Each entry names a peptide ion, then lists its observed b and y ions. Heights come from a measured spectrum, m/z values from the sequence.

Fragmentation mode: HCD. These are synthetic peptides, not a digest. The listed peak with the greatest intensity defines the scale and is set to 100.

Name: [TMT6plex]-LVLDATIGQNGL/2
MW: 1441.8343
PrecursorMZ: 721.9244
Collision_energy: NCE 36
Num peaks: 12
132.102 5 y1
189.123 8 y2
303.166 12 y3
343.254 30 b1
442.323 32 b2
555.407 22 b3
670.434 62 b4
741.471 56 b5
842.518 100 b6
955.603 16 b7
1012.624 18 b8
1140.683 3 b9

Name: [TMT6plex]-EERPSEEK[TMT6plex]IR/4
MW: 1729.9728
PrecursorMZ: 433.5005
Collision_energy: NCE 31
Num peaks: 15
175.119 76 y1
322.682 40 b3++
323.234 9 y3++
359.213 37 b1
363.215 16 y7+++
387.755 16 y4++
415.249 23 y8+++
452.277 6 y5++
458.263 100 y9+++
479.246 13 b6++
481.933 46 b8+++
488.255 19 b2
495.793 25 y6++
519.628 57 b9+++
544.319 89 y7++

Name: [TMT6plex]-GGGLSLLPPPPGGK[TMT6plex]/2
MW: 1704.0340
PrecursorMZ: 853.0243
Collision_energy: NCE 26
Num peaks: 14
376.276 1 y1
439.768 7 y7++
514.319 4 b4
587.371 3 y4
601.351 5 b5
684.424 16 y5
714.435 21 b6
781.477 14 y6
827.519 100 b7
878.530 96 y7
924.572 5 b8
991.614 6 y8
1104.698 1 y9
1191.730 2 y10

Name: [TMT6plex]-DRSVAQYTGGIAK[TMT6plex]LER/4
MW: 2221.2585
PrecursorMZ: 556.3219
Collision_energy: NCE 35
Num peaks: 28
175.119 100 y1
251.153 14 b2++
294.669 10 b3++
304.162 4 y2
344.203 6 b4++
345.197 67 b1
379.722 8 b5++
417.246 4 y3
423.274 6 y5++
443.751 27 b6++
508.327 6 y7++
525.282 14 b7++
536.837 29 y8++
575.806 8 b8++
587.361 39 y9++
602.681 24 b13+++
604.317 10 b9++
626.697 6 y15+++
632.828 31 b10++
640.375 8 b14+++
668.893 20 y10++
683.390 22 b15+++
724.888 18 b12++
732.922 8 y11++
758.436 4 b5
768.441 8 y12++
886.494 6 b6
1072.668 2 y8

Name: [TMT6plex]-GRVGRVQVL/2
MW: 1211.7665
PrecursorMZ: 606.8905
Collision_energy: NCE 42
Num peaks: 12
132.102 33 y1
231.170 31 y2
287.192 26 b1
378.246 69 b5++
427.780 46 b6++
443.293 33 b2
491.809 100 b7++
541.343 56 b8++
599.383 38 b4
614.398 18 y5
671.420 23 y6
770.488 49 y7

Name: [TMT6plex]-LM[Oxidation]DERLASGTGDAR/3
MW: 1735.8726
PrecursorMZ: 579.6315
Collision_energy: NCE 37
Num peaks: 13
175.119 9 y1
246.156 100 y2
343.254 4 b1
445.734 2 b5++
502.276 5 b6++
566.789 57 y11++
576.274 3 y6
605.317 11 b3
624.302 1 y12++
663.306 4 y7
734.359 4 b4
746.369 14 b12++
847.427 3 y9